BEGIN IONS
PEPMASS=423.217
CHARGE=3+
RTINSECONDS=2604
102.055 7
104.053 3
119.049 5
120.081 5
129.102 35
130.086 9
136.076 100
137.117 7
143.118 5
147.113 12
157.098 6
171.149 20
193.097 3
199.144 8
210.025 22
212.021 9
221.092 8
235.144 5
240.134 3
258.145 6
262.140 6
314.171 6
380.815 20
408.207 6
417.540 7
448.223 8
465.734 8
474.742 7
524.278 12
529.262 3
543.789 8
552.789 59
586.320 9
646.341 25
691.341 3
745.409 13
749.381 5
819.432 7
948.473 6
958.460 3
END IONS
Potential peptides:
  YGVEKDKWDK (prob. 0.99)
Molecular formula: C58H86N14O18
Monoisotopic mass: 1266.6245 Da
Intensity explained: 62%
Bond coverage: 8 of 9
Source protein: Hematopoietic lineage cell-specific protein (HCLS1, P14317)
Position in protein: 161-170
Precursor neutral mass: 1266.629 Da
Stretches of unproven order: D6-K7
Assignments: 102.055 (immonium E); 129.102 (y1-H2O); 130.086 (y1-NH3); 136.076 (immonium Y); 147.113 (y1); 157.098 (GV internal); 193.097 (a2); 221.092 (b2); 240.134 (EK-H2O internal); 258.145 (EK internal); 262.140 (y2); 417.540 (prec-NH3+++); 448.223 (y3); 465.734 (y7-H2O++); 474.742 (y7++); 524.278 (y8++); 552.789 (y9++); 691.341 (y5); 819.432 (y6); 948.473 (y7)

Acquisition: The biological source of the sample is Homo sapiens. Recorded for this sample: material: prostate tissue, FFPE radical prostatectomy; extract: whole cell protein extract, FASP digest; method: super-SILAC spike-in, SAX fractionation, Q Exactive. Enzyme: trypsin. The fragments were produced by HCD.